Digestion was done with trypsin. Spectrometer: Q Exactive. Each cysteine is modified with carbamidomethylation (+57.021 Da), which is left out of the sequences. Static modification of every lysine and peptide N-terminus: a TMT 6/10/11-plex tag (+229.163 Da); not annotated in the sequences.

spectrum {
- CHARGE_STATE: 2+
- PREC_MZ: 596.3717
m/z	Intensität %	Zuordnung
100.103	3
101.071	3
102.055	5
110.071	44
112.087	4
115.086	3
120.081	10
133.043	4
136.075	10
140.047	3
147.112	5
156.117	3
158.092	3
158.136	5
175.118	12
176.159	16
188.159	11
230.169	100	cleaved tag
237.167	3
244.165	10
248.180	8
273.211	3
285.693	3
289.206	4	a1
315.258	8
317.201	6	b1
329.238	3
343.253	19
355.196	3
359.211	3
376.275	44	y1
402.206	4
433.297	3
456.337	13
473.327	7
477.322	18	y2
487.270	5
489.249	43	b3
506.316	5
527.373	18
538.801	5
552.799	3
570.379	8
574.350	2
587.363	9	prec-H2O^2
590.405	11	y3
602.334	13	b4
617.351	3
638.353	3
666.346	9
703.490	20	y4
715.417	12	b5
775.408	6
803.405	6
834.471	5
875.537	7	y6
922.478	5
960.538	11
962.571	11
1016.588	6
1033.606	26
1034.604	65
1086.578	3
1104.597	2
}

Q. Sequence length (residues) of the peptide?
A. Its length is 7 residues.

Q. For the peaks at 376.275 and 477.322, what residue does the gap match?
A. Difference 101.047, in line with threonine (T) (residue mass 101.048).

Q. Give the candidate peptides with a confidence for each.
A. SGDIITK
Conf.: high, 90%

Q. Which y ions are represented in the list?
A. y1, y2, y3, y4 and y6.